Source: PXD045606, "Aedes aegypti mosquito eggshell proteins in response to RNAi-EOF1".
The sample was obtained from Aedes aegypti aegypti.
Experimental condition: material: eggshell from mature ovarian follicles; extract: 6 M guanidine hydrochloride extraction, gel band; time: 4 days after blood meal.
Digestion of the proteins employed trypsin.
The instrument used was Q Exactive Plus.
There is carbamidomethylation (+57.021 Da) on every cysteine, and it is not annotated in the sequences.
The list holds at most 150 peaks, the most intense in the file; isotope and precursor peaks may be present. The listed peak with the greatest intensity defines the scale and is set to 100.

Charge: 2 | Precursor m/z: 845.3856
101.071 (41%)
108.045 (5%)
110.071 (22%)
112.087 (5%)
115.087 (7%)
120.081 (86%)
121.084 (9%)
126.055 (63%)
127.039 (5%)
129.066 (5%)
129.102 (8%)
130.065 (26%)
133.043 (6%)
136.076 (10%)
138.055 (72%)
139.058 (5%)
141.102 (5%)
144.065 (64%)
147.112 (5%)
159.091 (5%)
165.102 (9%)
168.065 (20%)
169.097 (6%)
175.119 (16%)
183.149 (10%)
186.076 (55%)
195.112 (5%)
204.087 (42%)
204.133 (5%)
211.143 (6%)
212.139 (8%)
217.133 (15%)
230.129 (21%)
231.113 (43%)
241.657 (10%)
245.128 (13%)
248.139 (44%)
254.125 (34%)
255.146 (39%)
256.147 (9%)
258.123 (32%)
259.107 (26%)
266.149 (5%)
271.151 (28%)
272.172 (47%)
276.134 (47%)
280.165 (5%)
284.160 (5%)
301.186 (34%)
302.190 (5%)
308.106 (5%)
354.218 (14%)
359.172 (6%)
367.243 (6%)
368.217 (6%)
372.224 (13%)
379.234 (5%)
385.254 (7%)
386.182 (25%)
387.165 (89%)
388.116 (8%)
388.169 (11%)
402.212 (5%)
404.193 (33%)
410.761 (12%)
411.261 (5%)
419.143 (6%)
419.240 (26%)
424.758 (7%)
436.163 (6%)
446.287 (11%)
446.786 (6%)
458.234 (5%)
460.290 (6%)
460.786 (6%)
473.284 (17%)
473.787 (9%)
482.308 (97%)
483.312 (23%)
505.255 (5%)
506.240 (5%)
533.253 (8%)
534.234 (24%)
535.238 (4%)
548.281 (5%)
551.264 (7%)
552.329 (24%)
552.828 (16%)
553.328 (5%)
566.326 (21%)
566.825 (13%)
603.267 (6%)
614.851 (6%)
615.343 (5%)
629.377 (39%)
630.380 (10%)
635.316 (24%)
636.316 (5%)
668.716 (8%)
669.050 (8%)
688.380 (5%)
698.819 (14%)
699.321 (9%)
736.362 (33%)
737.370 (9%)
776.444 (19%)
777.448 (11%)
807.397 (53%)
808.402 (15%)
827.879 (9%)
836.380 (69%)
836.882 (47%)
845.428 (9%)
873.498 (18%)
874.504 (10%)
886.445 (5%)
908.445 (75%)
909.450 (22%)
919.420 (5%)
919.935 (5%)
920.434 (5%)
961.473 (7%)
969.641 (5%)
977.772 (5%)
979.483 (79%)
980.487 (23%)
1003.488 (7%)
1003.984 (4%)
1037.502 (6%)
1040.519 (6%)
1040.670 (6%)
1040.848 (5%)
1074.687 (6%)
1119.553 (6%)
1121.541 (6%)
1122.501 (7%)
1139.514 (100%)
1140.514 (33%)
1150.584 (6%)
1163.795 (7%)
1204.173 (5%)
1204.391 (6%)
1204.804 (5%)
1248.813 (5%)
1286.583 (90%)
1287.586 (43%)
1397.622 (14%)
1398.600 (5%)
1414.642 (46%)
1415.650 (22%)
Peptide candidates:
* QFQFCATATSEFPR	near certain
Formula: C75H108N20O23S | Calculated monoisotopic mass: 1688.7617 Da | Cleavages seen: 12 of 13 | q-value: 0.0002 | Measured neutral mass: 1688.757 Da
Assignments: 101.071 = a1 | 112.087 = R-NH3 immonium | 120.081 = F immonium | 121.084 = F immonium iso1 | 133.043 = C(cam) immonium | 175.119 = y1 | 217.133 = internal-FP-CO | 245.128 = internal-FP | 248.139 = a2 | 255.146 = y2-NH3 | 256.147 = y2-NH3 iso1 | 258.123 = b2-H2O | 259.107 = b2-NH3 | 272.172 = y2 | 276.134 = b2 | 308.106 = internal-FC | 386.182 = b3-H2O | 387.165 = b3-NH3 | 388.169 = b3-NH3 iso1 | 402.212 = y3-NH3 | 404.193 = b3 | 419.240 = y3 | 436.163 = internal-QFC | 533.253 = b4-H2O | 534.234 = b4-NH3 | 535.238 = b4-NH3 iso1 | 548.281 = y4 | 551.264 = b4 | 635.316 = y5 | 636.316 = y5 iso1 | 698.819 = y12-H2O²⁺ | 699.321 = y12-H2O²⁺ iso1 | 736.362 = y6 | 737.370 = y6 iso1 | 807.397 = y7 | 808.402 = y7 iso1 | 836.380 = precursor-H2O²⁺ | 836.882 = precursor-H2O²⁺ iso1 | 908.445 = y8 | 909.450 = y8 iso1 | 961.473 = y9-H2O | 979.483 = y9 | 980.487 = y9 iso1 | 1139.514 = y10 | 1140.514 = y10 iso1 | 1286.583 = y11 | 1287.586 = y11 iso1 | 1397.622 = y12-NH3 | 1414.642 = y12 | 1415.650 = y12 iso1